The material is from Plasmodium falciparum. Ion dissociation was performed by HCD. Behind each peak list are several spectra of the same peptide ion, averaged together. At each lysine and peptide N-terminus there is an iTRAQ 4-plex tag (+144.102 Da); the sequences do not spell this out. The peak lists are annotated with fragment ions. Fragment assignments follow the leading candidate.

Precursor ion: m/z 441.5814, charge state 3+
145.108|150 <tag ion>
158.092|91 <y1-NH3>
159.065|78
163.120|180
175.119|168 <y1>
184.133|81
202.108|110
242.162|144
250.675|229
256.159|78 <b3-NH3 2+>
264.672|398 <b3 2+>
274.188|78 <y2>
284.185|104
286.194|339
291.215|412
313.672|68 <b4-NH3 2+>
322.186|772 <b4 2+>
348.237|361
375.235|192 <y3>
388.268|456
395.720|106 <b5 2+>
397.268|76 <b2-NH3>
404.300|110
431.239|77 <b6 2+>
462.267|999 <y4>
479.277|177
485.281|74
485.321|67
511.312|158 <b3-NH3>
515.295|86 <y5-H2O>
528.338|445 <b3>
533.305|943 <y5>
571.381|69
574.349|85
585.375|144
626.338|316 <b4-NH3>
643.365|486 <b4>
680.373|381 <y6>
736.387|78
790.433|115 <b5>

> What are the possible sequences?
{"RLNDFASTVR": "high, 99%"}

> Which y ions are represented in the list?
y1, y2, y3, y4, y5 and y6.

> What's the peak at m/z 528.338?
The ion at m/z 528.338 is b3, corresponding to the first 3 residues (RLN), charge 1+.